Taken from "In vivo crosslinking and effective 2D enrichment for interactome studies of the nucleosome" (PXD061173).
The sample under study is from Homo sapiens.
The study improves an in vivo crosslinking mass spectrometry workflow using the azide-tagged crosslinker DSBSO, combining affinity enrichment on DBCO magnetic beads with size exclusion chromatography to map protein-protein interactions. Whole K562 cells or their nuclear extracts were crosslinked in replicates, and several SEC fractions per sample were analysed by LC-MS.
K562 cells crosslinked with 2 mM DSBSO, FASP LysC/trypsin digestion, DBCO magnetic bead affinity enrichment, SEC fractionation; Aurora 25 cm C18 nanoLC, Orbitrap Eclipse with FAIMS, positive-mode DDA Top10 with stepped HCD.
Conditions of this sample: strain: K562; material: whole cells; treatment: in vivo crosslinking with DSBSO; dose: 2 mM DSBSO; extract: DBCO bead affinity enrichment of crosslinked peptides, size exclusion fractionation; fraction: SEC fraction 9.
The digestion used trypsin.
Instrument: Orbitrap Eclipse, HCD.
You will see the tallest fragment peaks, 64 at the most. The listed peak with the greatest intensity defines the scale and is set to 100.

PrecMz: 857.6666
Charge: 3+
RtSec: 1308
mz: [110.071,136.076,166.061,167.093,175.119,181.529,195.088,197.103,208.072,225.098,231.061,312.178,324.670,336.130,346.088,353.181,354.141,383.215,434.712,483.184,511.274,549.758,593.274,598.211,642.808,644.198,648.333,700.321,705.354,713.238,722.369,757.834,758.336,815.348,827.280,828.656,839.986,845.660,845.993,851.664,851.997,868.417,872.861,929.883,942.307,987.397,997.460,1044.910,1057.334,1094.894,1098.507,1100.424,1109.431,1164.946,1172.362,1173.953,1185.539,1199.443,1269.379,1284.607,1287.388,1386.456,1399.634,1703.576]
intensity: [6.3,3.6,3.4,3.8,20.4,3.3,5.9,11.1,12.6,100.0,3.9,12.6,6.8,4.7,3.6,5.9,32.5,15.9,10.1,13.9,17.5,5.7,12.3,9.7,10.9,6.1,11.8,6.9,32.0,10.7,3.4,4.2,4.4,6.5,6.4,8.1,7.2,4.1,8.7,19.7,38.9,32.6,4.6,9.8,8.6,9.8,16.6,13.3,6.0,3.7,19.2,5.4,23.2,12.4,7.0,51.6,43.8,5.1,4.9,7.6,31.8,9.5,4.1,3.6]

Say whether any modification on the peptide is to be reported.
No modifications to list.

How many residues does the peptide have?
It has 22 residues.

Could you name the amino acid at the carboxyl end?
Arginine, R.

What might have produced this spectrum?
SHEEDDNDDDDVSTEYGHQAHR - 99%

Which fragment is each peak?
{"immonium H": 110.071, "immonium Y": 136.076, "internal GH-CO": 167.093, "y1": 175.119, "internal GH": 195.088, "a2": 197.103, "b2": 225.098, "internal DD": 231.061, "y2": 312.178, "y5^2": 324.670, "b3-H2O": 336.130, "internal DDD": 346.088, "y6^2": 353.181, "b3": 354.141, "y3": 383.215, "y7^2": 434.712, "b4": 483.184, "y4": 511.274, "y9^2": 549.758, "y10^2": 593.274, "b5": 598.211, "y11^2": 642.808, "b11^2": 644.198, "y5": 648.333, "y12^2": 700.321, "y6": 705.354, "b6": 713.238, "y13^2": 757.834, "y13^2 13C": 758.336, "y14^2": 815.348, "b7": 827.280, "y21^3": 828.656, "p-H2O^3": 851.664, "p-NH3^3": 851.997, "y7": 868.417, "y15^2": 872.861, "y16^2": 929.883, "b8": 942.307, "y17^2": 987.397, "y8": 997.460, "y18^2": 1044.910, "b9": 1057.334, "b19^2": 1094.894, "y9": 1098.507, "y19-H2O^2": 1100.424, "y19^2": 1109.431, "y20-H2O^2": 1164.946, "b10": 1172.362, "y20^2": 1173.953, "y10": 1185.539, "b11-H2O": 1269.379, "y11": 1284.607, "b11": 1287.388, "b12": 1386.456, "y12": 1399.634, "b15": 1703.576}